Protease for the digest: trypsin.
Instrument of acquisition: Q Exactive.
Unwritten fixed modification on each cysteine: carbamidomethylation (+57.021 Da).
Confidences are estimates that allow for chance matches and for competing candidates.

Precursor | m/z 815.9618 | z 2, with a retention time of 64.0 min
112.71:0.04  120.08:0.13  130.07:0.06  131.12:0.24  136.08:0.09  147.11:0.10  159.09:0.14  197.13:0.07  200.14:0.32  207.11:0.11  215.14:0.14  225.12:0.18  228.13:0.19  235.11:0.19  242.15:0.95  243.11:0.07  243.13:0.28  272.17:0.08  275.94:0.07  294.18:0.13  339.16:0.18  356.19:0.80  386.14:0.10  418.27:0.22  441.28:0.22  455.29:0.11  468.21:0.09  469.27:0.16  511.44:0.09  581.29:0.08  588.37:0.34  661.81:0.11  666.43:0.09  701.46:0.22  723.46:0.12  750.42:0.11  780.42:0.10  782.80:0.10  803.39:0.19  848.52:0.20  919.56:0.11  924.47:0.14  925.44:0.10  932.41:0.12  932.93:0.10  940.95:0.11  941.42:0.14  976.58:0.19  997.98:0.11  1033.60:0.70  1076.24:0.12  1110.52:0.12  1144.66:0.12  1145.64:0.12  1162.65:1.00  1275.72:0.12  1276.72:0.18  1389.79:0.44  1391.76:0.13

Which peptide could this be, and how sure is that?
LQNIEGGAFLGLSALK, confident

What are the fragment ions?
y12 = 1162.65; b2 = 242.15; b3 = 356.19; y11 = 1033.60; y14 = 1389.79; y6 = 588.37; internal NI-CO = 200.14; internal IE = 243.13; y4 = 418.27; a4 = 441.28; y7 = 701.46; y8 = 848.52; internal NI = 228.13; y10 = 976.58; b3-NH3 = 339.16; b2-NH3 = 225.12; y13+i = 1276.72; b4 = 469.27; internal IE-CO = 215.14; F immonium = 120.08; y13 = 1275.72; y9 = 919.56; y15-H2O²⁺ = 750.42; y1 = 147.11; b5-NH3 = 581.29

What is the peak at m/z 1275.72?
The ion observed at m/z 1275.72 is y13. It represents the last 13 residues (IEGGAFLGLSALK), charge 1+.

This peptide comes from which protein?
SLIT and NTRK-like protein 4 (Slitrk4, Q810B8), residues 95 to 110.

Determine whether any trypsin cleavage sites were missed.
It has none.